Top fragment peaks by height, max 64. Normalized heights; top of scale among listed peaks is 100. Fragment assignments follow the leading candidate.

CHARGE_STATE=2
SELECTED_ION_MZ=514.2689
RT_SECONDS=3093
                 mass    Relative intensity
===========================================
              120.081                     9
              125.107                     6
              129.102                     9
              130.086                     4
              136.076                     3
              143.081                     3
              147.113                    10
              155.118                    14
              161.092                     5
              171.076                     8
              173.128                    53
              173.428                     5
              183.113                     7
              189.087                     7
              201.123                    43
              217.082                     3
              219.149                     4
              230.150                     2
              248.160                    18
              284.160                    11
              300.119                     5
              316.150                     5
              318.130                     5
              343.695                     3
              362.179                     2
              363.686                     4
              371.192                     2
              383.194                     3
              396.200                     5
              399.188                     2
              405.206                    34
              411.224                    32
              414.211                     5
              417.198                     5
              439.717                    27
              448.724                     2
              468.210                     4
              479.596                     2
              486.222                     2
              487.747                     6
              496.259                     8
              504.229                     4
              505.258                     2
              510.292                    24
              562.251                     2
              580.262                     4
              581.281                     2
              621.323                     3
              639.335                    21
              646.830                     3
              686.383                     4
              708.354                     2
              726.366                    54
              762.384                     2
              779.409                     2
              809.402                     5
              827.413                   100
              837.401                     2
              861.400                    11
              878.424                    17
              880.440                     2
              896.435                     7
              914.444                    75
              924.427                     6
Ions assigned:
y1 147.113
y2 248.160
y3 411.224
y4 510.292
y5 639.335
y6 726.366
y6^2 363.686
y7 827.413
y7^2 414.211
y8 914.444
b2 201.123
y1-18 129.102
y1-17 130.086
y2-18 230.150
y5-18 621.323
y6-18 708.354
y7-18 809.402
y7-18^2 405.206
y8-18 896.435
y8-18^2 448.724
b2-18 183.113
b3-18 284.160
b4-18 371.192
a2 173.128
precursor-18^2 505.258
internal-ST-28 161.092
internal-ST-18 171.076
internal-ST 189.087
internal-SE 217.082
internal-TSE-18 300.119
internal-SEV 316.150
internal-TSE 318.130
internal-TSEV 417.198
Imm-Y 136.076
Proposed peptide: LSTSEVYTK (99%)
Theoretical neutral mass: 1026.5233 Da
Precursor error: -0.1 ppm
Share of listed intensity explained: 77%
Neutral mass: 1026.523 Da
Order taken from the database: none

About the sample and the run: Experimental condition: material: cell lysate; treatment: vehicle (DMSO); time: 4 h. Digested with trypsin. Measurements were performed with Orbitrap Fusion as the instrument.